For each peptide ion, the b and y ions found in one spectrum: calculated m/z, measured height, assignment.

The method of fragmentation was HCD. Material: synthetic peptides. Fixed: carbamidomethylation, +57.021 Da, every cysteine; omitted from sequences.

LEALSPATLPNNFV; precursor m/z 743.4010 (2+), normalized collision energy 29
243.134 560 b2
265.155 251 y2
314.171 669 b3
379.198 31 y3
427.255 116 b4
514.287 193 b5
590.293 999 y5
611.340 31 b6
682.377 27 b7
703.377 250 y6
783.425 194 b8
896.509 173 b9
972.515 172 y9
1059.547 31 y10
1221.647 27 b12

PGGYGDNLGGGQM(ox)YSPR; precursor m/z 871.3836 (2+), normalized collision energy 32
155.081 213 b2
175.119 88 y1
212.103 441 b3
272.172 362 y2
359.204 275 y3
375.166 195 b4
432.188 169 b5
522.267 223 y4
547.215 622 b6
661.258 189 b7
669.302 103 y5
774.342 210 b8
797.361 86 y6
822.857 35 y16^2+
831.363 70 b9
854.383 122 y7
911.404 308 y8
968.425 999 y9
1073.465 52 b12
1081.510 232 y10
1195.552 246 y11
1310.579 83 y12
1367.601 236 y13
1644.707 49 y16

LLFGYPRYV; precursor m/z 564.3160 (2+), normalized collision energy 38
118.086 4 y1
227.175 225 b2
267.655 16 y4^2+
281.150 30 y2
349.187 5 y5^2+
374.244 3 b3
431.265 7 b4
437.251 28 y3
534.303 537 y4
594.329 5 b5
697.367 144 y5
754.388 732 y6
901.457 999 y7
1014.541 111 y8

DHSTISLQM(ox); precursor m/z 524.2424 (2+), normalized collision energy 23
166.053 999 y1
253.093 46 b2
294.112 327 y2
340.125 18 b3
377.690 41 b7^2+
407.196 89 y3
441.173 58 b4
441.719 36 b8^2+
494.228 138 y4
554.257 258 b5
607.312 12 y5
641.289 198 b6
708.360 14 y6
754.373 194 b7
795.392 11 y7
882.432 519 b8

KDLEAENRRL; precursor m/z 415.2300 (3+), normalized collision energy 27
132.102 2 y1
244.129 12 b2
279.677 114 y4^2+
288.203 4 y2
344.198 2 y5^2+
357.213 5 b3
379.717 71 y6^2+
444.238 103 y7^2+
478.743 5 b8^2+
486.256 7 b4
500.780 330 y8^2+
557.293 13 b5
558.294 999 y9^2+
686.336 6 b6

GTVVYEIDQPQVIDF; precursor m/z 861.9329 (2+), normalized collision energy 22
166.086 208 y1
258.145 147 b3
281.113 818 y2
357.213 391 b4
394.197 337 y3
493.266 87 y4
520.277 226 b5
621.324 63 y5
649.319 380 b6
718.377 999 y6
762.403 363 b7
846.436 169 y7
877.430 143 b8
961.463 139 y8
1005.489 586 b9
1074.547 191 y9
1203.589 67 y10
1230.600 203 b11
1329.668 442 b12
1366.652 143 y11
1442.753 215 b13

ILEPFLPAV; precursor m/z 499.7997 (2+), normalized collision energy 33
118.086 267 y1
189.123 114 y2
227.175 370 b2
286.176 999 y3
356.218 130 b3
399.260 95 y4
453.271 57 b4
600.339 315 b5
713.423 463 b6

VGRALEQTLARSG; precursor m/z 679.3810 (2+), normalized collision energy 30
157.097 67 b2
163.071 79 y2
313.198 459 b3
319.172 147 y3
384.235 56 b4
390.210 193 y4
428.238 145 b8^2+
484.780 122 b9^2+
497.319 78 b5
503.294 247 y5
598.349 999 b11^2+
601.336 112 y11^2+
626.362 615 b6
629.847 220 y12^2+
641.865 818 b12^2+
732.400 726 y7
754.421 159 b7
855.468 175 b8
861.442 401 y8
968.552 273 b9
974.527 225 y9
1039.589 212 b10
1045.564 557 y10

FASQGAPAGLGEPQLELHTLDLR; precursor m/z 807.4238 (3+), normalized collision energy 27
175.119 15 y1
219.113 80 b2
288.203 210 y2
306.145 26 b3
377.714 11 y6^2+
403.230 23 y3
434.203 36 b4
491.225 26 b5
516.314 11 y4
562.262 90 b6
617.362 28 y5
667.875 108 y11^2+
730.352 18 b8
732.396 10 y12^2+
754.421 33 y6
760.907 70 y13^2+
817.449 27 y14^2+
845.960 88 y15^2+
867.505 30 y7
881.478 40 y16^2+
900.457 16 b10
930.005 999 y17^2+
965.523 74 y18^2+
994.034 167 y19^2+
996.547 35 y8
1058.063 18 y20^2+
1067.034 10 b21^2+
1101.579 38 y21^2+
1109.631 20 y9
1334.743 125 y11
1520.807 25 y13

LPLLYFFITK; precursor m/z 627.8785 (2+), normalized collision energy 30
147.113 84 y1
211.144 495 b2
248.160 111 y2
324.228 312 b3
361.245 38 y3
437.312 67 b4
508.313 46 y4
522.810 13 y8^2+
571.336 999 y9^2+
600.376 30 b5
655.381 140 y5
747.444 23 b6
818.445 366 y6
894.512 42 b7
931.529 370 y7
1007.596 16 b8
1044.613 286 y8
1141.666 95 y9

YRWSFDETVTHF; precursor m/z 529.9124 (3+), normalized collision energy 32
166.086 722 y1
303.145 999 y2
320.172 356 b2
404.193 790 y3
503.261 449 y4
593.283 625 b4
604.309 323 y5
740.352 432 b5
855.378 782 b6
984.421 218 b7

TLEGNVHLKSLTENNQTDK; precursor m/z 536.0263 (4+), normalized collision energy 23
147.113 11 y1
215.139 167 b2
262.140 4 y2
344.182 10 b3
360.170 9 y6^2+
363.187 13 y3
474.924 7 b13^3+
475.215 6 y8^2+
491.246 14 y4
509.930 10 y13^3+
515.246 7 b5
540.296 8 b10^2+
542.953 8 y14^3+
550.953 12 b15^3+
593.639 6 b16^3+
599.974 84 y16^3+
605.289 26 y5
614.314 4 b6
627.322 9 b17^3+
639.320 7 y11^2+
642.989 999 y17^3+
680.683 144 y18^3+
695.862 17 y12^2+
711.883 5 b13^2+
719.332 28 y6
764.392 20 y13^2+
848.374 8 y7
899.458 7 y16^2+
949.422 12 y8

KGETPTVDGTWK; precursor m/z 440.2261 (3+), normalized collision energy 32
147.113 435 y1
186.124 65 b2
257.137 37 b5^2+
307.661 27 b6^2+
315.166 85 b3
333.192 480 y2
353.182 42 y6^2+
416.214 640 b4
434.240 119 y3
491.261 498 y4
513.267 67 b5
606.288 999 y5
614.314 500 b6
705.357 328 y6
713.383 45 b7
806.404 87 y7
885.431 47 b9